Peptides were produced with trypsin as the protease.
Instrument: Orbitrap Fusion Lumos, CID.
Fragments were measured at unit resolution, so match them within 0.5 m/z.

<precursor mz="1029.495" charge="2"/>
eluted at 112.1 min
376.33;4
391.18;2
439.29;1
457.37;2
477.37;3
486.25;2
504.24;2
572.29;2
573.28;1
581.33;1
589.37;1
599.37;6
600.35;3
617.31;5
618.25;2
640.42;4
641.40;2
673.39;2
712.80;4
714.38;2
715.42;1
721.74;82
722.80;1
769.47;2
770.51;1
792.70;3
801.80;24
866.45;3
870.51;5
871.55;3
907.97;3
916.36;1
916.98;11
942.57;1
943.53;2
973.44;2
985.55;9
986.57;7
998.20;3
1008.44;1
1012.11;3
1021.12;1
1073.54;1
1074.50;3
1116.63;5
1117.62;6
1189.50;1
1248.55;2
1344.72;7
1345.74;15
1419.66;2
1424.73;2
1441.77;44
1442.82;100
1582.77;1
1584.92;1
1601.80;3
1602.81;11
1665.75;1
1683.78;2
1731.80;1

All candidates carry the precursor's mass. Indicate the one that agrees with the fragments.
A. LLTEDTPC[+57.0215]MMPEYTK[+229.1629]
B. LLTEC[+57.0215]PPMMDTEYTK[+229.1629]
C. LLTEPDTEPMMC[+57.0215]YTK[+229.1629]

LLTEC[+57.0215]PPMMDTEYTK[+229.1629] (B).

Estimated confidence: 0.99
Interpreted peaks:
376.33	y1
477.37	y2
599.37	b5-H2O
617.31	b5
618.25	b5 isotope
640.42	y3
641.40	y3 isotope
721.74	y10^2
769.47	y4
801.80	y11^2
870.51	y5
871.55	y5 isotope
985.55	y6
986.57	y6 isotope
1073.54	b9
1116.63	y7
1344.72	y9
1441.77	y10
1601.80	y11